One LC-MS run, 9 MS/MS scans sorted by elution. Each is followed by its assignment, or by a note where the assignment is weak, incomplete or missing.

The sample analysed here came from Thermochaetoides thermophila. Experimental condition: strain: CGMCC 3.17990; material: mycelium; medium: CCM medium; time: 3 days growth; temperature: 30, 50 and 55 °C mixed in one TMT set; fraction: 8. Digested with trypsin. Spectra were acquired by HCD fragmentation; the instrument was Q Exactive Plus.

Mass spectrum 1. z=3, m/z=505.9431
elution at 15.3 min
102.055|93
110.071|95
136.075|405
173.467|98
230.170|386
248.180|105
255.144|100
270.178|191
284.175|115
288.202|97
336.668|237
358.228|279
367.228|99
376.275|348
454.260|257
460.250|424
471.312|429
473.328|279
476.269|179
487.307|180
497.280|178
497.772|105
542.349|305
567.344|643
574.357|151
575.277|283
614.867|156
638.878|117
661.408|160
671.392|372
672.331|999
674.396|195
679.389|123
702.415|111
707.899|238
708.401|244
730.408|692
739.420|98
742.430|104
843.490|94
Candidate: [TMT6plex]-HSLYLPDSTPR isolated at M+1, high
PTMs: a TMT 6/10/11-plex tag on the N-terminus
Measured neutral mass: 1514.807 Da (M+1 peak)
Annotated peaks:
  672.331 y6
  730.408 b4
  567.344 b3
  460.250 y4
  136.075 imm(Y)
  230.170 tag ion
  575.277 y5
  454.260 b2
  336.668 y6^2
  284.175 b3^2
  702.415 a4
  255.144 y2-NH3
  367.228 b1
  110.071 imm(H)
  843.490 b5

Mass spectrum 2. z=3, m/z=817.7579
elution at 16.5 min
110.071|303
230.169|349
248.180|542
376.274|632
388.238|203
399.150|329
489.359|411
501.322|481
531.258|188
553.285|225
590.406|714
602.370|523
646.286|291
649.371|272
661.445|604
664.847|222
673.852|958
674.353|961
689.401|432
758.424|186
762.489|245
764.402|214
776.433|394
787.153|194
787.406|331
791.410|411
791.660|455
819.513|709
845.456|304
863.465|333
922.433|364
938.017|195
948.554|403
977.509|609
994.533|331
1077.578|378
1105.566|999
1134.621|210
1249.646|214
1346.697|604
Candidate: [TMT6plex]-SALTSSSNQPN[Deamidated]GEEGTATLK[TMT6plex], fairly high
PTMs: a TMT 6/10/11-plex tag on the N-terminus, deamidation on N11 and a TMT 6/10/11-plex tag on K20
Mass error: -1.0 ppm
Measured neutral mass: 2450.252 Da
Annotated peaks:
  1105.566 b9
  674.353 y11^2 iso1
  673.852 y11^2
  590.406 y3
  819.513 y6
  376.274 y1
  977.509 b8
  661.445 y4
  1346.697 y11
  602.370 b4
  501.322 b3
  689.401 b5
  489.359 y2
  948.554 y7
  776.433 b6
  1077.578 a9
  230.169 tag ion
  863.465 b7
  399.150 PN[Deamidated]GE internal
  845.456 b7-H2O
  762.489 y5
  664.847 y11-H2O^2
  1249.646 y10
  1134.621 y9
  388.238 b2
  758.424 b6-H2O

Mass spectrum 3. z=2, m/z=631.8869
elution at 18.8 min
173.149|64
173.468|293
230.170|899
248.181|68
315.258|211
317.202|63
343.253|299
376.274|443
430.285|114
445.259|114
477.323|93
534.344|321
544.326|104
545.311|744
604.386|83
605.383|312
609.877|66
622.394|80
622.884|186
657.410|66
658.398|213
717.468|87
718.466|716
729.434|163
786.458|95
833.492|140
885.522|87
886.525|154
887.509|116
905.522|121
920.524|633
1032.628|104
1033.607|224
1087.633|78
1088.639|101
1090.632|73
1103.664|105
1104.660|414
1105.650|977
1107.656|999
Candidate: [TMT6plex]-ISDLAGTK[TMT6plex], high
PTMs: a TMT 6/10/11-plex tag on the N-terminus and a TMT 6/10/11-plex tag on K8
Mass error: -4.4 ppm
Measured neutral mass: 1261.759 Da
Annotated peaks:
  230.170 tag ion
  545.311 b3
  718.466 y5
  920.524 y7
  376.274 y1
  534.344 y3
  605.383 y4
  343.253 b1
  658.398 b4
  315.258 a1
  622.884 precursor-H2O^2
  729.434 b5
  833.492 y6
  887.509 b7
  430.285 b2
  786.458 b6
  477.323 y2

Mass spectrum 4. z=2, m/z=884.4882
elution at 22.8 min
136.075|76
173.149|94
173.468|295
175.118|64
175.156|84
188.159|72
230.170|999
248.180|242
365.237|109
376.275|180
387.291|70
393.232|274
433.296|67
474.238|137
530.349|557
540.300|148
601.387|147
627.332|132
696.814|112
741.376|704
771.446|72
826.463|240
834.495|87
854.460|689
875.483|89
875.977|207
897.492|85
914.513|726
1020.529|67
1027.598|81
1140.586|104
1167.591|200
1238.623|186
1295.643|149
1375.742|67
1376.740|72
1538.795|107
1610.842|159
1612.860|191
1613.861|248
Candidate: none found
Measured neutral mass: 1766.962 Da

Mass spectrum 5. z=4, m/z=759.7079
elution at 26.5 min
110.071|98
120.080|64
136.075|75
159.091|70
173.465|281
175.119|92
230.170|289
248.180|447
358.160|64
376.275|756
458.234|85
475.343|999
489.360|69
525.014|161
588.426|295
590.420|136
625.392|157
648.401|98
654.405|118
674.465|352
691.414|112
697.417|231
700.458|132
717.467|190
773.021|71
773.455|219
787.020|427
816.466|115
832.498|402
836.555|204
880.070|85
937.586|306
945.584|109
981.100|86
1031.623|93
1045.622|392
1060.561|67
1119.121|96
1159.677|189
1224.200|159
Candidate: [TMT6plex]-RK[TMT6plex]PLILPAPQVSDSELDEIVK[TMT6plex] isolated at M+1, high
PTMs: a TMT 6/10/11-plex tag on the N-terminus, a TMT 6/10/11-plex tag on K2 and a TMT 6/10/11-plex tag on K21
Measured neutral mass: 3034.802 Da (M+1 peak)
Annotated peaks:
  475.343 y2
  376.275 y1
  787.020 b10^2
  832.498 y5
  1045.622 b15^2
  674.465 b8^2
  937.586 b13^2
  588.426 y3
  230.170 tag ion
  697.417 b15^3
  773.455 b17^3
  836.555 b11^2
  717.467 y4
  1159.677 b17^2
  525.014 b10^3
  1224.200 b18^2
  625.392 b13^3
  590.420 b6^2
  654.405 b14^3
  816.466 b18^3
  945.584 y6
  981.100 b14^2
  880.070 b12^2
  358.160 ELD internal

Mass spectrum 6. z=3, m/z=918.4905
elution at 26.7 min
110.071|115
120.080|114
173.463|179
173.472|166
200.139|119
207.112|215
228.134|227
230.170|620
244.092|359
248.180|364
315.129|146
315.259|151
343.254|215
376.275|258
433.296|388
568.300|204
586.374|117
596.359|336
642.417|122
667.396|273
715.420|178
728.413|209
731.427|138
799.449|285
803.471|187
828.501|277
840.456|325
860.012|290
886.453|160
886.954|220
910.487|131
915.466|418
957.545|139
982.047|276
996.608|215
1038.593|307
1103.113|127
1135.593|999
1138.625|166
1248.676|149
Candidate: SFNEAELEDLK[TMT6plex]LPGANEAYGK[TMT6plex], fairly high
PTMs: a TMT 6/10/11-plex tag on K11 and a TMT 6/10/11-plex tag on K21
Mass error: +6.2 ppm
Measured neutral mass: 2752.450 Da
Annotated peaks:
  1135.593 y9
  230.170 tag ion
  433.296 y2
  244.092 NE internal
  596.359 y3
  840.456 y19^3
  1038.593 y15^2
  860.012 y12^2
  982.047 y14^2
  667.396 y4
  376.275 y1
  207.112 a2
  568.300 y9^2
  803.471 y11^2
  715.420 EDLK[TMT6plex] internal
  1138.625 y17^2
  1248.676 y10
  315.129 NEA internal
  910.487 y6
  1103.113 y16^2
  586.374 DLK[TMT6plex] internal
  120.080 imm(F)

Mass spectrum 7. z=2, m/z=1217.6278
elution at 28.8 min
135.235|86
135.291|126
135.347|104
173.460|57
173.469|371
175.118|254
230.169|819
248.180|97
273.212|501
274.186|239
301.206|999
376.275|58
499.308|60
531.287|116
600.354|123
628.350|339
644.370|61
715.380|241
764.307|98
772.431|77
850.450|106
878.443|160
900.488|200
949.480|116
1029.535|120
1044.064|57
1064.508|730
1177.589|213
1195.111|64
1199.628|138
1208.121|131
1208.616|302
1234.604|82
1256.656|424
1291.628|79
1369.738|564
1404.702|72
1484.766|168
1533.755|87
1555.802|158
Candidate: [TMT6plex]-APTESYADIGGLEQQIQEVR isolated at M+1, high
PTMs: a TMT 6/10/11-plex tag on the N-terminus
Measured neutral mass: 2433.241 Da (M+1 peak)
Annotated peaks:
  301.206 b1
  230.169 tag ion
  1064.508 b8
  1369.738 y12
  273.212 a1
  1256.656 y11
  628.350 b4
  1208.616 precursor-NH3^2
  175.118 y1
  715.380 b5
  274.186 y2
  1177.589 b9
  900.488 y7
  1484.766 y13
  878.443 b6
  1555.802 y14
  1199.628 y10
  1208.121 precursor-H2O^2
  600.354 a4
  1029.535 y8
  531.287 y4
  949.480 b7
  850.450 a6
  1533.755 b13
  1234.604 b10
  1291.628 b11
  772.431 y6
  644.370 y5
  499.308 b3

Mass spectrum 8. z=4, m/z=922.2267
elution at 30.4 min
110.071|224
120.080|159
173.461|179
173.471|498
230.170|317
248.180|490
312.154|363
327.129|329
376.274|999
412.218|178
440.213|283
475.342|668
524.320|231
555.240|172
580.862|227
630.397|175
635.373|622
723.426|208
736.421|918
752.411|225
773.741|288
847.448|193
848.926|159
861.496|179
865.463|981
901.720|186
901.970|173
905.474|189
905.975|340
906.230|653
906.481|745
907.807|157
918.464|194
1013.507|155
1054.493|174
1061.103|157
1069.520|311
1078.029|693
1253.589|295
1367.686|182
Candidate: [TMT6plex]-K[TMT6plex]QFGQLVGEFQGM[Oxidation]QHQIAQAYTEIC[Carbamidomethyl]AAR isolated at M+2, low
Measured neutral mass: 3684.878 Da (M+2 peak)
Annotated peaks:
  230.170 tag ion
  1253.589 y11
  524.320 b5^2
  580.862 b6^2
  110.071 imm(H)
  723.426 b9^2
  630.397 b7^2
  1054.493 y9
  120.080 imm(F)

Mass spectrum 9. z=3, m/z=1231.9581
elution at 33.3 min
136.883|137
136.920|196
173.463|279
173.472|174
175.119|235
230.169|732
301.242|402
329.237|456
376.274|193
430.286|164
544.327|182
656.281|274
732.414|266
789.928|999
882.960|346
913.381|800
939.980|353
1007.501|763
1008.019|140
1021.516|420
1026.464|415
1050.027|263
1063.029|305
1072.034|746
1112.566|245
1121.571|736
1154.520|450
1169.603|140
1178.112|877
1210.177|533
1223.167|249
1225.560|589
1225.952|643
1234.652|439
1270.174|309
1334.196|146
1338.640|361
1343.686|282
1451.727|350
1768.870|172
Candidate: [TMT6plex]-VTNFSNDVK[TMT6plex]DGENYTVLLAQIGAEYGC[Carbamidomethyl]TR isolated at M+1, high
PTMs: a TMT 6/10/11-plex tag on the N-terminus, a TMT 6/10/11-plex tag on K9 and carbamidomethylation on C27
Measured neutral mass: 3692.852 Da (M+1 peak)
Annotated peaks:
  789.928 b10^2
  1178.112 b17^2
  913.381 y8
  1007.501 b7
  1072.034 b15^2
  1121.571 b16^2
  230.169 tag ion
  1225.952 precursor-NH3^3
  1225.560 y11
  329.237 b1
  1154.520 y10
  1234.652 b18^2
  1021.516 b14^2
  1026.464 y9
  301.242 a1
  1338.640 y12
  939.980 b13^2
  1451.727 y13
  882.960 b12^2
  1270.174 b19^2
  1063.029 b15-H2O^2
  1343.686 y22^2
  656.281 y5
  732.414 b9^2
  1112.566 b16-H2O^2
  175.119 y1
  544.327 b3
  430.286 b2
  1334.196 b20^2
  1169.603 b17-NH3^2